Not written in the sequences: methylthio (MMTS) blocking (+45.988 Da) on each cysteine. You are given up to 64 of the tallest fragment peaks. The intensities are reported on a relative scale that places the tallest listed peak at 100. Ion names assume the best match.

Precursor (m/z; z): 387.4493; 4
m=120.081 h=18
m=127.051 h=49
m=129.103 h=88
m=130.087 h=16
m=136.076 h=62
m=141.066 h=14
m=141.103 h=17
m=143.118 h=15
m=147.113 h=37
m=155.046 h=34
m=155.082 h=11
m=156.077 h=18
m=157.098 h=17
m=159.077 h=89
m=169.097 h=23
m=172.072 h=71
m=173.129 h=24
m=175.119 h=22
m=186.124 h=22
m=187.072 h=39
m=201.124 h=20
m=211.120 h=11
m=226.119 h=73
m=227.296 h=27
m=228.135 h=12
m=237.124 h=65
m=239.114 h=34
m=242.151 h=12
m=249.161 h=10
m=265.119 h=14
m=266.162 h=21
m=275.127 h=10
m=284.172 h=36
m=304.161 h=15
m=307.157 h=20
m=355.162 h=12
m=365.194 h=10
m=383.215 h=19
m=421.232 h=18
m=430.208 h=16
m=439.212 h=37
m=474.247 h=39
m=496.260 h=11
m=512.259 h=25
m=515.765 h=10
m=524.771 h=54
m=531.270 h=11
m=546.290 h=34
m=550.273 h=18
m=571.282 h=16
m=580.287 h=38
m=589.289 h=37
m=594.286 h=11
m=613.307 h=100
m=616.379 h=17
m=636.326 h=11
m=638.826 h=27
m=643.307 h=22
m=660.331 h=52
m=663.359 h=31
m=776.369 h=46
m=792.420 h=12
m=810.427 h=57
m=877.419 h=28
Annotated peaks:
147.113 y1 +K
284.172 y2 +H
421.232 y3 +H
211.120 y3^2
550.273 y4 +E
663.359 y5 +I
810.427 y6 +F
474.247 y7^2 +H
524.771 y8^2 +T
589.289 y9^2 +E
638.826 y10^2 +V
157.098 b2 +VG
130.087 y1-NH3
266.162 y2-H2O
792.420 y6-H2O
515.765 y8-H2O^2
580.287 y9-H2O^2
129.103 a2
120.081 F immonium
Best match: VGNVETHFIEHHK, 99%
Mods: none
Formula: C69H103N21O20
Theoretical neutral mass: 1545.7688 Da
Precursor mass error: -0.5 ppm
Bonds covered: 11 of 12
Cleavage: one end was not made by the enzyme
Order not shown by the fragments: V1-G2

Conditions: Material from Arabidopsis thaliana was analysed. The sample: strain: Col-0; material: seedlings, 7-day-old; extract: streptavidin pull-down of biotinylated proteins, on-bead trypsin digest. Cleaved with trypsin. The measurements used Orbitrap Exploris 480 as the mass spectrometer and HCD for fragmentation.